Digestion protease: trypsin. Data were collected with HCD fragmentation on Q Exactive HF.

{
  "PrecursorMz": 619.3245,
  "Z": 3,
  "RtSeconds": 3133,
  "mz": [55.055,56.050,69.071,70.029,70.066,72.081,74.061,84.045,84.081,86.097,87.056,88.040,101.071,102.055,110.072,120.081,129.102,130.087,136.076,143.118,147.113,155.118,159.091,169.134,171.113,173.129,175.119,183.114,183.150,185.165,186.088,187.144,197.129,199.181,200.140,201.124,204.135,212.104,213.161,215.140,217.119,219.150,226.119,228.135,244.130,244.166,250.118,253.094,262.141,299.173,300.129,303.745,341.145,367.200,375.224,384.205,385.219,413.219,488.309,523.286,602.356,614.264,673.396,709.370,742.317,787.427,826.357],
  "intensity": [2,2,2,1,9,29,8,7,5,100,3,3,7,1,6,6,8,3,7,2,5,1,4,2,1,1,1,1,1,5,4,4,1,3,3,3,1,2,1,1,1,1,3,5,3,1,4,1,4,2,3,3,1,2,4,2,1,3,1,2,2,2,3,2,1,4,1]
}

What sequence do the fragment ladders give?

The precursor has m/z 619.3245 and charge 3+, which gives a neutral mass of 1854.952 Da.

y ladder as read from the C-terminus, with water plus a proton (19.018) as the base:
y1 147.113: +128.095 = K
y2 262.141: +115.028 = D
y3 375.224: +113.083 = L/I
y4 488.309: +113.085 = L/I
y5 602.356: +114.047 = N
y6 673.396: +71.040 = A
y7 787.427: +114.031 = N
MH+ exceeds the last y ion by 1068.53, corresponding to residues left unassigned

b series read N-terminus first; origin at a proton (1.007):
b 384.205: +383.198 = residues left unassigned
b 614.264: +230.059 = a mass that would fit D + D
b 742.317: +128.053 = Q

The complement of y 787.427 lies 327.22 from b 742.317: residues left unassigned

Partial sequence: (383.198 Da)(230.059 Da)Q(327.22 Da)NANLLDK. L = Leu or Ile.

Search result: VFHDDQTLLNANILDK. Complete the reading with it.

383.198: VFH, 383.196 by calculation
230.059: DD, 230.054 by calculation
327.22: TLL, 327.216 by calculation
Calculated mass 1854.948 Da; observed 1854.952 Da.

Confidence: 0.99
Labelled peaks: 72.08 Imm-V, 74.06 y1 2+, 84.05 Imm-Q-NH3, 84.08 Imm-K-NH3, 86.10 Imm-L/I, 87.06 Imm-N, 88.04 Imm-D, 101.07 Imm-Q, 110.07 Imm-H, 120.08 Imm-F, 129.10 y1-H2O, 130.09 y1-NH3, 147.11 y1, 186.09 internal NA, 187.14 internal TL-CO, 197.13 internal TL-H2O, 200.14 internal LN-CO, 215.14 internal TL, 219.15 a2, 228.14 internal LN, 244.13 y2-H2O, 250.12 b4 2+, 253.09 internal HD, 262.14 y2, 299.17 internal LNA, 300.13 internal NAN, 375.22 y3, 384.21 b3, 385.22 y7-H2O 2+, 413.22 internal LNAN, 488.31 y4, 602.36 y5, 614.26 b5, 673.40 y6, 742.32 b6, 787.43 y7